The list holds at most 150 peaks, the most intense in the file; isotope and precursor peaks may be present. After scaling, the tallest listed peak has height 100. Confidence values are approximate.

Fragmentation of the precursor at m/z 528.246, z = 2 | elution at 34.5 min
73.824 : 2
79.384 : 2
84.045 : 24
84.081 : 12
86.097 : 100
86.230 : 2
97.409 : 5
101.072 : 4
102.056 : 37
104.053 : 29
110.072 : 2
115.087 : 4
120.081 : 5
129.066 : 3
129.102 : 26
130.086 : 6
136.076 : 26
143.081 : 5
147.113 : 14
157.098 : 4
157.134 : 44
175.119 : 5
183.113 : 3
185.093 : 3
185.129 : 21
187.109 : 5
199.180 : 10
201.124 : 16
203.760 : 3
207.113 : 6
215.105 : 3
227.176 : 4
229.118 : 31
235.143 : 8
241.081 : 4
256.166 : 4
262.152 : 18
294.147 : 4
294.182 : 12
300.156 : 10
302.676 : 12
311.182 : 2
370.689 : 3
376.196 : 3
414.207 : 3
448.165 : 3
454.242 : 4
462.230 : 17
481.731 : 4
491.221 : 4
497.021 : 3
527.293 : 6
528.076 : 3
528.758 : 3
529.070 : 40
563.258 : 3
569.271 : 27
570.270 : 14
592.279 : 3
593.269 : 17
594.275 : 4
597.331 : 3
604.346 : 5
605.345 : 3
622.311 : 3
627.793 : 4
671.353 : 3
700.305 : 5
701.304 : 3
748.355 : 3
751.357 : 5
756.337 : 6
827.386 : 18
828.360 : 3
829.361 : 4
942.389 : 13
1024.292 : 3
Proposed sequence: IDAYMAQ[Deamidated]SR (prob. 0.99)
Modifications: deamidation on Q7
Formula: C44H70N12O16S
Calculated monoisotopic mass: 1054.4753 Da
Bonds covered: 7 of 8
Explained peaks: 86.10 is immonium L/I | 104.05 is immonium M | 136.08 is immonium Y | 175.12 is y1 | 201.12 is a2 | 229.12 is b2 | 262.15 is y2 | 300.16 is b3 | 462.23 is y4 | 593.27 is y5 | 594.28 is y5 M+1 | 756.34 is y6 | 827.39 is y7 | 942.39 is y8

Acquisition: organism=Homo sapiens. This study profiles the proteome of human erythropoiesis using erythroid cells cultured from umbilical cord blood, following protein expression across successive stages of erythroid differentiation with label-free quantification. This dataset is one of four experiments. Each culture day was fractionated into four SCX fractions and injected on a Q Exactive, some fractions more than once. Erythroid cells differentiated in culture from cord blood; proteins digested, peptides separated into 4 SCX fractions, label-free LC-MS/MS on Q Exactive. Recorded for this sample: material: erythroid cells differentiated from umbilical cord blood; fraction: SCX fraction 4; method: label-free, Q Exactive. For digestion, trypsin was used. Which fragmentation method? HCD.